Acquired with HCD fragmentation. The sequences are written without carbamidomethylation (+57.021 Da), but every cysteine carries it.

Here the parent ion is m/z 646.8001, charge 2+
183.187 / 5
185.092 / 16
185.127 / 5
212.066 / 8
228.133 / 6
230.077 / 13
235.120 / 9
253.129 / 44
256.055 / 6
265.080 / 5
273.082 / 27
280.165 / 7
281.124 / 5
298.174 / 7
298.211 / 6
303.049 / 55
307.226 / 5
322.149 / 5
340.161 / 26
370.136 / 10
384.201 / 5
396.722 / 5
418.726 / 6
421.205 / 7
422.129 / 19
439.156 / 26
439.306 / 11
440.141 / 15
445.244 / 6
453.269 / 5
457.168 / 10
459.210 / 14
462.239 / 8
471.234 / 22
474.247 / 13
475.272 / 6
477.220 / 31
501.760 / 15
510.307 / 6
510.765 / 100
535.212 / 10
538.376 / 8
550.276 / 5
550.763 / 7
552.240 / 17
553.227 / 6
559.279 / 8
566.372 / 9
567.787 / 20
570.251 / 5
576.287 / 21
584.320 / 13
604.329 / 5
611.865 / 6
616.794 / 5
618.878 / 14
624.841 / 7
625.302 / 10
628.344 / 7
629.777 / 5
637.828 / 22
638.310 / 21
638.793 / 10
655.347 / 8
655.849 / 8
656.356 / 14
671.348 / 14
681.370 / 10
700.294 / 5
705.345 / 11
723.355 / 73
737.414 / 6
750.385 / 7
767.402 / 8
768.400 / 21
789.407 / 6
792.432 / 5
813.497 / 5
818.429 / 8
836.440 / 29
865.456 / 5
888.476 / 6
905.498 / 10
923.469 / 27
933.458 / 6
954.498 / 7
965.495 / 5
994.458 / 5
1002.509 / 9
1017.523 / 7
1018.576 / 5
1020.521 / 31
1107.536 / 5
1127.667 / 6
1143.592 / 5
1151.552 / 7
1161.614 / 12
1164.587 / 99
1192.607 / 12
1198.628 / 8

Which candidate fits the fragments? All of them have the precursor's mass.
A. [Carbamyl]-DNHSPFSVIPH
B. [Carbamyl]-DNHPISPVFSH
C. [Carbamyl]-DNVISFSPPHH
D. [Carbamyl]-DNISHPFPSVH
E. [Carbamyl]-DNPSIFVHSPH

E
Matched b and y ions stand at 5 for A, 4 for B, 4 for C, 4 for D and 16 for E.

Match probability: 99%
Peak labels: internal PS at 185.092, y2-H2O+ at 235.120, y2+ at 253.129, b2-NH3+ at 256.055, b2+ at 273.082, internal PSI-H2O at 280.165, internal PSI at 298.174, y3-H2O+ at 322.149, y3+ at 340.161, b3+ at 370.136, internal FVH at 384.201, y7++ at 418.726, b4-H2O+ at 439.156, b4-NH3+ at 440.141, internal PSIF at 445.244, b4+ at 457.168, y4-H2O+ at 459.210, y8++ at 462.239, internal FVHS at 471.234, y4+ at 477.220, y9-H2O++ at 501.760, y9++ at 510.765, b5-H2O+ at 552.240, b5-NH3+ at 553.227, y10-NH3++ at 559.279, y10++ at 567.787, b5+ at 570.251, y5+ at 576.287, internal PSIFVH at 681.370, b6-NH3+ at 700.294, y6-H2O+ at 705.345, y6+ at 723.355, y7-H2O+ at 818.429, y7+ at 836.440, y8+ at 923.469, y9-H2O+ at 1002.509, y9+ at 1020.521